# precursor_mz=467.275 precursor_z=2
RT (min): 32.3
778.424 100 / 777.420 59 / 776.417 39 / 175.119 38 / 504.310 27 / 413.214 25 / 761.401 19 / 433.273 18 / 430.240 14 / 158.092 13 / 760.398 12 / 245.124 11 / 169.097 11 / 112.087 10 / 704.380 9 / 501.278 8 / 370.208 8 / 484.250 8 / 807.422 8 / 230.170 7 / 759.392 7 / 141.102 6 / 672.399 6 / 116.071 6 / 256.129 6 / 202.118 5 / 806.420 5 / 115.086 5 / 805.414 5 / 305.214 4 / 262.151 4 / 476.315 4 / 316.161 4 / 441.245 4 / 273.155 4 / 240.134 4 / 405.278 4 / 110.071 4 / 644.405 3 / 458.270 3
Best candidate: [+304.2071]-AGAPASR - strong
Calculated mass: 932.5364 Da
Matched intensity: 40%
Bond coverage: 4 of 6
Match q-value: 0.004
Neutral mass: 932.535 Da
Order taken from the database: A1-G2, P4-A5
Peaks accounted for:
778.424 100 = none / 777.420 59 = none / 776.417 39 = none / 175.119 38 = y1 / 504.310 27 = b3 / 413.214 25 = y4-NH3 / 761.401 19 = none / 433.273 18 = b2 / 430.240 14 = y4 / 158.092 13 = y1-NH3 / 760.398 12 = none / 245.124 11 = y2-NH3 / 169.097 11 = none / 112.087 10 = imm(R-NH3) / 704.380 9 = none / 501.278 8 = y5 / 370.208 8 = none / 484.250 8 = y5-NH3 / 807.422 8 = none / 230.170 7 = none / 759.392 7 = none / 141.102 6 = none / 672.399 6 = b5 / 116.071 6 = none / 256.129 6 = int PAS / 202.118 5 = none / 806.420 5 = none / 115.086 5 = none / 805.414 5 = none / 305.214 4 = whole tag / 262.151 4 = y2 / 476.315 4 = a3 / 316.161 4 = y3-NH3 / 441.245 4 = none / 273.155 4 = none / 240.134 4 = int APA / 405.278 4 = a2 / 110.071 4 = none / 644.405 3 = a5 / 458.270 3 = prec-H2O++

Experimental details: The sample originates from Homo sapiens. Cleaved with trypsin. Fragmentation was carried out by HCD, with Orbitrap Exploris 480 as the instrument.